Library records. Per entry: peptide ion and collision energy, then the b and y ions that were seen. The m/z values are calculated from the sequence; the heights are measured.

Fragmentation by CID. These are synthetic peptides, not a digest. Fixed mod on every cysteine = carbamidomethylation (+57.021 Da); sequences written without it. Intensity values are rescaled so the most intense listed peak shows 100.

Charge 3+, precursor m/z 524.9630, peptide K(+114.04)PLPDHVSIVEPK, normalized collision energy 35
170.603 2 b2 2+
227.145 2 b3 2+
244.166 32 y2
340.198 5 b2
373.208 2 y3
386.234 1 y7 2+
401.714 50 b6 2+
451.248 71 b7 2+
453.282 11 b3
454.764 13 y8 2+
472.277 9 y4
494.764 13 b8 2+
550.335 2 b4
551.306 9 b9 2+
560.803 13 y10 2+
585.361 8 y5
600.840 17 b10 2+
617.346 12 y11 2+
665.362 100 b5
672.393 76 y6
713.888 3 b12 2+
771.461 16 y7
802.421 7 b6
901.489 2 b7
1120.600 1 y10

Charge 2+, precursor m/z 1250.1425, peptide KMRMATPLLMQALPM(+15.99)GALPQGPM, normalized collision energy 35
529.244 45 y5
618.321 3 b5
642.328 10 y6
719.369 6 b6
770.387 1 y8
816.422 2 b7
865.453 1 b15 2+
893.964 2 b16 2+
929.506 13 b8
986.024 8 b18 2+
1014.475 77 y10
1034.551 2 b19 2+
1042.590 16 b9
1098.580 17 b20 2+
1120.575 2 y21 2+
1127.559 18 y11
1173.630 15 b10
1175.617 5 b22 2+
1186.095 7 y22 2+
1198.596 3 y12
1301.689 10 b11
1326.654 1 y13
1372.726 15 b12
1457.695 12 y14
1485.810 100 b13
1582.863 3 b14
1729.898 3 b15
1780.916 6 y17
1786.920 2 b16
1857.957 5 b17
1953.001 1 y19
1971.041 46 b18

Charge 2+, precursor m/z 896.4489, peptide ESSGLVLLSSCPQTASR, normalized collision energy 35
262.151 1 y2
333.188 2 y3
434.236 4 y4
474.219 2 b5
573.288 6 b6
659.347 57 y6
686.372 11 b7
788.412 2 y15 2+
799.456 25 b8
819.378 46 y7
886.488 8 b9
906.410 49 y8
973.520 7 b10
993.442 100 y9
1106.526 46 y10
1133.551 15 b11
1219.610 45 y11
1318.678 12 y12
1358.662 3 b13
1459.710 3 b14
1530.747 5 b15
1617.779 3 b16

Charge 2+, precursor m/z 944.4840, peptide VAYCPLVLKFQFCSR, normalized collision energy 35
334.176 8 b3
422.182 5 y3
486.740 2 y7 2+
494.207 4 b4
522.799 7 b9 2+
543.282 3 y8 2+
569.250 12 y4
591.260 3 b5
592.816 3 y9 2+
596.333 2 b10 2+
649.358 6 y10 2+
660.363 3 b11 2+
697.309 23 y5
697.884 37 y11 2+
704.344 15 b6
777.900 46 y12 2+
803.412 17 b7
813.912 21 b13 2+
844.377 63 y6
857.428 4 b14 2+
859.431 37 y13 2+
894.950 13 y14 2+
916.496 25 b8
972.472 55 y7
1044.591 3 b9
1085.556 88 y8
1184.625 34 y9
1191.659 12 b10
1297.708 8 y10
1319.718 8 b11
1394.761 100 y11
1466.786 2 b12
1554.792 7 y12
1713.849 6 b14

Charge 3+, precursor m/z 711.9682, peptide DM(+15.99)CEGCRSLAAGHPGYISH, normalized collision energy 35
243.109 5 y2
263.070 2 b2
337.169 3 y6 2+
356.193 3 y3
405.698 5 y7 2+
423.100 3 b3
434.209 3 y8 2+
469.728 3 y9 2+
505.246 6 y10 2+
506.668 3 b8 2+
519.256 5 y4
552.143 2 b4
561.788 2 y11 2+
563.210 5 b9 2+
576.278 6 y5
598.728 6 b10 2+
605.304 6 y12 2+
609.164 2 b5
634.247 5 b11 2+
662.758 6 b12 2+
673.330 100 y6
683.355 11 y13 2+
731.287 13 b13 2+
763.370 2 y14 2+
779.813 3 b14 2+
791.881 10 y15 2+
808.324 2 b15 2+
810.389 5 y7
856.402 8 y16 2+
867.411 13 y8
889.856 10 b16 2+
925.296 3 b7
936.417 19 y17 2+
938.448 11 y9
946.398 29 b17 2+
989.914 45 b18 2+
1009.485 11 y10
1012.328 2 b8
1125.412 3 b9
1196.449 3 b10
1267.486 11 b11
1324.508 8 b12

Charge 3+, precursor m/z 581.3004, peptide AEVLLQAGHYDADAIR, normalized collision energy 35
201.087 18 b2
300.155 19 b3
359.240 3 y3
413.239 13 b4
460.253 1 b9 2+
474.267 6 y4
480.730 19 y8 2+
509.241 18 y9 2+
526.324 13 b5
544.760 12 y10 2+
545.304 31 y5
599.299 4 b11 2+
608.789 22 y11 2+
634.817 3 b12 2+
654.382 6 b6
660.331 3 y6
665.331 49 y12 2+
692.331 3 b13 2+
721.873 67 y13 2+
725.419 7 b7
727.849 1 b14 2+
771.407 100 y14 2+
782.441 4 b8
823.394 3 y7
835.928 3 y15 2+

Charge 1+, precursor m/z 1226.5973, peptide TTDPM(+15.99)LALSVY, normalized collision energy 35
562.218 1 b5
675.302 5 b6
746.339 12 b7
859.423 35 b8
909.475 10 y8
946.455 21 b9
1045.523 100 b10

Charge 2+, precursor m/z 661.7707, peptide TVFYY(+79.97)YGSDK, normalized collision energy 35
201.123 5 b2
348.192 8 b3
349.172 2 y3
406.193 1 y4
511.255 2 b4
561.713 100 y8 2+
569.257 11 y5
611.247 2 y9 2+
754.285 2 b5
812.286 14 y6
974.370 4 b7
975.350 27 y7
1122.418 70 y8
1176.429 2 b9